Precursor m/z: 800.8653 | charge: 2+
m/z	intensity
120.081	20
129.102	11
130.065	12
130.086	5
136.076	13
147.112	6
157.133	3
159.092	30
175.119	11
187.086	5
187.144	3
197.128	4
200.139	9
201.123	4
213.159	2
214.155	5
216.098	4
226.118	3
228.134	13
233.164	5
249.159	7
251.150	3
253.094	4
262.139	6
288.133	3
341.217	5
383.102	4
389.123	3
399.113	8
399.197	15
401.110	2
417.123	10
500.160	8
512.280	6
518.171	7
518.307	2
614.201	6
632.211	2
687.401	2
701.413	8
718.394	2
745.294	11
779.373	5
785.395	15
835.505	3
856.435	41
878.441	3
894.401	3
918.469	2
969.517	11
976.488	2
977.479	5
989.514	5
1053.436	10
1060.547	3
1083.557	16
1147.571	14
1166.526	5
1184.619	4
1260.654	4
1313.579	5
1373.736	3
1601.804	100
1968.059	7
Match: C[+39.9949]SWTNIAC[+57.0215]LLHDK
Reliability: favoured
Observed mass: 1599.716 Da
Ions assigned: y1 147.112, y2 262.139, y3 399.197, y4 512.280, y6 785.395, y7 856.435, y8 969.517, y9 1083.557, b3 417.123, b4 518.171, b5 632.211, b6 745.294, y1-H2O 129.102, y1-NH3 130.086, b3-H2O 399.113, b4-H2O 500.160, b5-H2O 614.201, a3 389.123, W immonium 159.092

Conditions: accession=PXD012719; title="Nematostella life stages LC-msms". The material is from Nematostella vectensis. The peptides result from digestion with trypsin. The data come from Q Exactive. Fragment peaks have been charge-reduced to 1+ wherever their charge could be determined.